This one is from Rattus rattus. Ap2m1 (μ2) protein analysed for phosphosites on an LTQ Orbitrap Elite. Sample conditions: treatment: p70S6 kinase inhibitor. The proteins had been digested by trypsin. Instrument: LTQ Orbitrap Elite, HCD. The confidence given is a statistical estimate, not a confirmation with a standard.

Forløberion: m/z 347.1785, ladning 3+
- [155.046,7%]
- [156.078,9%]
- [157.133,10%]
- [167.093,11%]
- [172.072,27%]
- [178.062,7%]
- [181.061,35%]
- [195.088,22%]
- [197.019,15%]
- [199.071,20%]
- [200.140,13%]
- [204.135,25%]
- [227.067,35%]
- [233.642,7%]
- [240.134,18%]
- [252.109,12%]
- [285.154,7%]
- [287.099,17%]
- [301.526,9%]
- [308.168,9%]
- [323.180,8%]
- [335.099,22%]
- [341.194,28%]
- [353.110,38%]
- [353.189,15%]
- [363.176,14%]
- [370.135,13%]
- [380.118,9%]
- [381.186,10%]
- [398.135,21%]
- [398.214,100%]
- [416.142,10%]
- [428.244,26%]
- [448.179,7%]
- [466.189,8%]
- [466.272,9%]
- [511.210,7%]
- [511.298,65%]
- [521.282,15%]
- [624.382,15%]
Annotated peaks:
m/z 167.09: int(GH-CO)
m/z 172.07: int(GN)
m/z 195.09: int(GH)
m/z 204.14: y1
m/z 227.07: b2-H2O
m/z 285.15: int(GNI)
m/z 287.10: int(DGN)
m/z 323.18: y2-H2O
m/z 341.19: y2
m/z 381.19: y3-NH3
m/z 398.14: b4-H2O
m/z 398.21: y3
m/z 416.14: b4
m/z 511.21: b5-H2O
m/z 511.30: y4
m/z 624.38: y5
Assignment: EDGNILGHK[+57.0215] (prob. 0.40) or EDGNILGH[+57.0215]K (prob. 0.35) or another sequence or form (prob. 0.25)
Too few site-determining ions to place the modification firmly.